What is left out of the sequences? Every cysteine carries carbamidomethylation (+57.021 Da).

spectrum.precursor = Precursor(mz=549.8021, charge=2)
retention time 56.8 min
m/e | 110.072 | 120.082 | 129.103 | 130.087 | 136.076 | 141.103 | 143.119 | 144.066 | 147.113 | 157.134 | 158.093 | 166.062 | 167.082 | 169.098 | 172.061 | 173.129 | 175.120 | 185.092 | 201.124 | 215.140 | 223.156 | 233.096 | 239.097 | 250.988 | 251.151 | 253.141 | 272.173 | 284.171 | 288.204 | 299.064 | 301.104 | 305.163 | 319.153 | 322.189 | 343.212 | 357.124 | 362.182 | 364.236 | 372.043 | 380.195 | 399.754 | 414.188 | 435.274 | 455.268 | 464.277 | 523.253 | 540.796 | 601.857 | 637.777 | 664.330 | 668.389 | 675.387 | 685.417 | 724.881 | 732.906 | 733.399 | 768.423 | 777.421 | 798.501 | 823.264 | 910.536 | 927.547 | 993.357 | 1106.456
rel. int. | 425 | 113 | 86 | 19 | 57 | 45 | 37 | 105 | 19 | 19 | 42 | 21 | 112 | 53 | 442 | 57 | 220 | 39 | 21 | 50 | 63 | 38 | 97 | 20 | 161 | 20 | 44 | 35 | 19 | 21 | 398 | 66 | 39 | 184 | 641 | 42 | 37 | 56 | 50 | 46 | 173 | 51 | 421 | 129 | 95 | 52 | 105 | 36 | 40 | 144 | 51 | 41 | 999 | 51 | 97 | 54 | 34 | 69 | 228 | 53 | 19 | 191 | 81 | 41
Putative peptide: [+42.0106]-EELHLIFR
How sure: 0.99
Modified residues: acetylation on the N-terminus
Formula: C51H79N13O14
Calculated mass: 1097.5869 Da
Precursor error: +2.5 ppm
Share of listed intensity explained: 77%
Protein: Cyclin-dependent kinase 18 (CDK18, Q07002)
Precursor neutral mass: 1097.590 Da
Residues the ladder does not order: H4-L5
Labelled peaks: y5 (685.417), y5(2+) (343.212), b1 (172.061), imm H (110.072), y3 (435.274), b2 (301.104), y6 (798.501), y1 (175.120), y7 (927.547), y2 (322.189), y6(2+) (399.754), int(LH) (251.151), b5 (664.330), y7-H2O(2+) (455.268), imm F (120.082), a1 (144.066), prec-H2O(2+) (540.796), y7(2+) (464.277), b6 (777.421), y2-NH3 (305.163), int(LH-CO) (223.156), int(LHL) (364.236), y5-NH3 (668.389), b3 (414.188), int(ELH) (380.195), y1-NH3 (158.093), int(ELH-H2O) (362.182)

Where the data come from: Sample origin: Homo sapiens. The peptides result from digestion with trypsin. Tandem mass spectra were obtained by HCD.